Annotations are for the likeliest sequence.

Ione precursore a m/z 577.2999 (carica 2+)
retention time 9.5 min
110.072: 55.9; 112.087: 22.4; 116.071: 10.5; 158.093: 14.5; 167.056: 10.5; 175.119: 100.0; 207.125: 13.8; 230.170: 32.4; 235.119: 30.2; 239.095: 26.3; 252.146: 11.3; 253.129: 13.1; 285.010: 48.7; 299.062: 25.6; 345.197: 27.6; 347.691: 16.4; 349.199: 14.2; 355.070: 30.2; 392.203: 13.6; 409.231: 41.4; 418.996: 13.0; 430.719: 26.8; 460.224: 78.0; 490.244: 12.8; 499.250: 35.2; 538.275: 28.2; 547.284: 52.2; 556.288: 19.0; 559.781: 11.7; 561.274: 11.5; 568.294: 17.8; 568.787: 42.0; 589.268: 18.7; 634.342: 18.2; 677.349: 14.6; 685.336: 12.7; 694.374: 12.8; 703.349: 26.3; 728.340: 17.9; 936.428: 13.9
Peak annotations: 175.119 y1+; 409.231 y3+; 694.374 y5+; 347.691 y5++; 345.197 b1+; 460.224 b2+; 589.268 b3+; 490.244 b6++; 158.093 y1-NH3+; 392.203 y3-NH3+; 677.349 y5-NH3+; 728.340 b4-NH3+; 561.274 a3+; 568.294 prec-H2O++; 568.787 prec-NH3++; 207.125 internal PH-CO; 235.119 internal PH; 110.072 imm(H); 112.087 imm(R-NH3); 230.170 tag ion
What it could be: {"[TMT6plex]-DDERPHR": "98%"}
Share of listed intensity explained: 57%; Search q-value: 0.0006; Organism: Mus musculus; Precursor neutral mass: 1152.585 Da; Order not fixed by the main ion series: P5-H6

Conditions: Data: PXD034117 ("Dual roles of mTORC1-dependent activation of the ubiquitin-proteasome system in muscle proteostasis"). Biological source: Mus musculus. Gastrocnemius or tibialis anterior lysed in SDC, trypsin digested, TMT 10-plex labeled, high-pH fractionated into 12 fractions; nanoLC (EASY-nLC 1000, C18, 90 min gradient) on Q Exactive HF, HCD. Experimental condition: material: skeletal muscle. Peptides were generated by digestion with trypsin. Instrument of acquisition: Q Exactive HF.